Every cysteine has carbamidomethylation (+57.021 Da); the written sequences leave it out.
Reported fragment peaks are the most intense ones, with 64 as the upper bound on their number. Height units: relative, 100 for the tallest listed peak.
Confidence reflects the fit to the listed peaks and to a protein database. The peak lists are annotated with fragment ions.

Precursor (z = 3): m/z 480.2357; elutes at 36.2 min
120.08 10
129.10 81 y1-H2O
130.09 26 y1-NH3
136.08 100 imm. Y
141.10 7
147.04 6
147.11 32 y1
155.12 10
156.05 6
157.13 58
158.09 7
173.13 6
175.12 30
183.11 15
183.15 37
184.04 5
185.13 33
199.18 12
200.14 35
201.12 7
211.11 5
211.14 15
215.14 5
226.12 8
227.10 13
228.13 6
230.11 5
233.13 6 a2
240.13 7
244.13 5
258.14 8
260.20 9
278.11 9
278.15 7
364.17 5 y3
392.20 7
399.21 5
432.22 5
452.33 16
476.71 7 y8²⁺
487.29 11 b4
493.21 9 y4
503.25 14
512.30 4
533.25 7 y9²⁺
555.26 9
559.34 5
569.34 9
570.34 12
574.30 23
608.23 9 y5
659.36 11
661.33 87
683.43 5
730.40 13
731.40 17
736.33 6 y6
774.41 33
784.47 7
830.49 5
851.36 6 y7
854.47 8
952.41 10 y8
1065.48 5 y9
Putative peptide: YPIITDKDEGCK
Assignment confidence: almost certain
Mods: only the fixed ones
Elemental formula: C62H99N15O22S
Precursor error: +3.0 ppm
Matched intensity: 32%
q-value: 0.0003

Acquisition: Taxonomy: Treponema denticola ATCC 35405. Sample conditions: strain: ATCC 35405. The proteins underwent trypsin digestion. MS2 spectra: HCD, acquired on Q Exactive.